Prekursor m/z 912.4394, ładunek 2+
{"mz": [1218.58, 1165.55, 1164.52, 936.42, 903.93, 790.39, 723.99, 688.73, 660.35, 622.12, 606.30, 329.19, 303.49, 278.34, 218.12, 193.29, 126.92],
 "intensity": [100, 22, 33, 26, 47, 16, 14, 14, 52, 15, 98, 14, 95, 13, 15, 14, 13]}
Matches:
1) IFRQDEVSQDYNGPR [highly likely, 90%]
Modified residues: none; Molecular formula: C78H118N24O27; Monoisotopic mass: 1822.8598 Da; Neutral mass: 1822.864 Da; Order taken from the database: I1-D5, E6-V7, S8-D10, Y11-N12, G13-R15
Peak assignments:
329.19,y3+
606.30,y5+
936.42,y8+
1164.52,y10+
660.35,b5+
1218.58,b10+
903.93,parent-NH3++

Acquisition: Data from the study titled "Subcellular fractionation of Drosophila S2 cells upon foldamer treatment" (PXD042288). The sample derives from Drosophila melanogaster. Conditions of this sample: material: cultured cells; medium: Schneider's Drosophila medium; time: 48 h. Peptides were produced with trypsin as the protease. The instrument in this experiment was Q Exactive HF; ions were fragmented by HCD.